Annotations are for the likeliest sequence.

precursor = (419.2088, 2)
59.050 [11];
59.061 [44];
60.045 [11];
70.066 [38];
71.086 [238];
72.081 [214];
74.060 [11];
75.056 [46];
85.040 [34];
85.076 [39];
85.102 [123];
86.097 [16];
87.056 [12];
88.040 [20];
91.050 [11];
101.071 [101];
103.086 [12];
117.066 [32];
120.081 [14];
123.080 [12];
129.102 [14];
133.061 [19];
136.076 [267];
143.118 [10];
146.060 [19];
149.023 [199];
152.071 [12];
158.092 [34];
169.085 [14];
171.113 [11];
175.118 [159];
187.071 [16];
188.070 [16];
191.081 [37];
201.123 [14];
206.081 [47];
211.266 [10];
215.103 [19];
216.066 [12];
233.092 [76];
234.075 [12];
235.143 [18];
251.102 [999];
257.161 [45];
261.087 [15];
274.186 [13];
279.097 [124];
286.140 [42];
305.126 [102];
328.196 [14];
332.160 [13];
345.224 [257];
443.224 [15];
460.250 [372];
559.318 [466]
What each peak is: {"immonium V": 72.081, "a1": 88.040, "immonium Y": 136.076, "internal-AV-CO": 143.118, "y1-NH3": 158.092, "internal-AV": 171.113, "y1": 175.118, "internal-DA": 187.071, "internal-VD": 215.103, "a2": 251.102, "y2-NH3": 257.161, "b2-H2O": 261.087, "y2": 274.186, "b2": 279.097, "internal-VDA": 286.140, "y3-NH3": 328.196, "y3": 345.224, "y4-NH3": 443.224, "y4": 460.250, "y5": 559.318}
Top candidate: DYVDAVR - 0.99
Modifications: none; Monoisotopic mass: 836.4028 Da; Error: +0.3 ppm; Matched intensity: 68%; Bond coverage: 5 of 6; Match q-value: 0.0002

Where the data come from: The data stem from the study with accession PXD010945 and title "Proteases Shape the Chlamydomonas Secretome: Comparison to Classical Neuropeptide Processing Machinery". Species of origin: Chlamydomonas reinhardtii. The sample: material: soluble secretome of mating gametes; extract: SDS-PAGE gel slice, tryptic digest. Digestion enzyme: trypsin. The instrument was Orbitrap Fusion.